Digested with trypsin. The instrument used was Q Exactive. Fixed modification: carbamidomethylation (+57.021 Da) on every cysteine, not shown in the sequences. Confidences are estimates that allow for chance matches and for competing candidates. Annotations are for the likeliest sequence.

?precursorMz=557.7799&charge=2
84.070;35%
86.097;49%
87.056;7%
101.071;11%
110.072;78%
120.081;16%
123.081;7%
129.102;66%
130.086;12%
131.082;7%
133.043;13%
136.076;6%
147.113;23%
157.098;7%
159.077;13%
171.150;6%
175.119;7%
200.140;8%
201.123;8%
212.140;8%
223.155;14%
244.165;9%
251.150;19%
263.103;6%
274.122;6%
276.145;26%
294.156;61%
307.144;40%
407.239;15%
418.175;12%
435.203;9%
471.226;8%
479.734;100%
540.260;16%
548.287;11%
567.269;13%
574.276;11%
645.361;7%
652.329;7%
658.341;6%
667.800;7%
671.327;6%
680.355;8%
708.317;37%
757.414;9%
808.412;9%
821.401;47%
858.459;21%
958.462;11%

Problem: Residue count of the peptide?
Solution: The peptide has 9 residues.

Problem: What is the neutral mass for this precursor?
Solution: 1113.545 Da, from (m/z − 1.00728) × 2.

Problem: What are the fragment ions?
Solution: 147.113 (y1 +K), 307.144 (y2 +C), 435.203 (y3 +Q), 548.287 (y4 +I), 708.317 (y5 +C), 821.401 (y6 +L), 958.462 (y7 +H), 479.734 (y7²⁺), 157.098 (b2 +GV), 294.156 (b3 +H), 407.239 (b4 +L), 567.269 (b5 +C), 680.355 (b6 +I), 808.412 (b7 +Q), 130.086 (y1-NH3), 418.175 (y3-NH3), 276.145 (b3-H2O), 129.102 (a2), 223.155 (int. HL-CO), 251.150 (int. HL), 274.122 (int. LC), 86.097 (immonium L/I), 101.071 (immonium Q), 110.072 (immonium H), 133.043 (immonium C(cam))

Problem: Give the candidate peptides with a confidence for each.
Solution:
#1 GVHLCIQCK: very strong

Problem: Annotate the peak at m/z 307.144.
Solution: m/z 307.144 is labelled y2, which refers to the last 2 residues (CK), charge 1+.

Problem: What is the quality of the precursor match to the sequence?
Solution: Against the calculated m/z of 557.7784, the error is +2.6 ppm.

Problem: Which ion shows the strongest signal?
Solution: m/z 479.734 represents y7²⁺, namely the last 7 residues (HLCIQCK), charge 2+.

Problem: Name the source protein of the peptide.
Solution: Vitellogenin-A2 (P18709), residues 998 to 1006 (shared; other genes: 1).